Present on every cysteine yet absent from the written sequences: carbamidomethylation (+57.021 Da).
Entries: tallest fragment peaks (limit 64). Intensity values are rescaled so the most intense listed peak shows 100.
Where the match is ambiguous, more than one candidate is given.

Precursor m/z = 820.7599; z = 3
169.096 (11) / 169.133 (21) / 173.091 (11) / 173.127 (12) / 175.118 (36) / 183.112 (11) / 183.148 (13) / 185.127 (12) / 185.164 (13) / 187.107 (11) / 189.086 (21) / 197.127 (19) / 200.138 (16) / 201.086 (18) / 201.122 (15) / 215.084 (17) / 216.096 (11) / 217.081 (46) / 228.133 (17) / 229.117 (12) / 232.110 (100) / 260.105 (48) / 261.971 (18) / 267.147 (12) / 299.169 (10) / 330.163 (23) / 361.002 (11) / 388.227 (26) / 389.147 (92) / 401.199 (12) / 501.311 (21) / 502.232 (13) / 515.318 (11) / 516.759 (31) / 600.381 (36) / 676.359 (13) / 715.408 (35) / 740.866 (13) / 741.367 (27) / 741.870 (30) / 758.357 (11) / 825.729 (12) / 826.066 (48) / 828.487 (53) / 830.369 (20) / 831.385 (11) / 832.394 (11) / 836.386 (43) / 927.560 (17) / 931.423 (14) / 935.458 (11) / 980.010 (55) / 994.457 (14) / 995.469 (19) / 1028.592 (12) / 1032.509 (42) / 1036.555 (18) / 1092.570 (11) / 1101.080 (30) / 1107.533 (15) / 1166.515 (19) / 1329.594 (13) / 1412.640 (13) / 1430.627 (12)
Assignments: {"y1 +R": 175.118, "y4 +GGV": 388.227, "y5 +L": 501.311, "y6 +V": 600.381, "y7 +D": 715.408, "y8 +L": 828.487, "y9 +V": 927.560, "y10 +T": 1028.592, "y18(2+)": 980.010, "y19(2+) +I": 1036.555, "y20(2+) +E": 1101.080, "b2 +CV": 260.105, "b3 +E": 389.147, "b4 +I": 502.232, "y20-NH3(2+)": 1092.570, "b13-H2O(2+)": 758.357, "a2": 232.110, "internal TV-CO": 173.127, "internal TV-H2O": 183.112, "internal DT-CO": 189.086, "internal IN-CO": 200.138, "internal TV": 201.122, "internal DT": 217.081, "internal IN": 228.133, "internal VE": 229.117}
Putative peptide: CVEIPYRGDINDTVLDVLGGVR
Assignment confidence: almost certain
Molecular formula: C106H174N30O35S; Calculated monoisotopic mass: 2459.2479 Da; Precursor mass error: +4.1 ppm; Share of listed intensity explained: 53%; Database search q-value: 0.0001; Protein: GMP reductase (TRIADDRAFT_63276, B3RVD3); Measured neutral mass: 2459.258 Da; Order taken from the database: C1-V2, P5-D12, G19-V21

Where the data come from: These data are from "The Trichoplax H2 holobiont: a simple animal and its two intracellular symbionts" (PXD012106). The biological material was derived from Trichoplax sp. H2. Conditions of this sample: material: whole animals. The protease here was trypsin. Fragmentation was carried out by HCD, with Q Exactive as the instrument.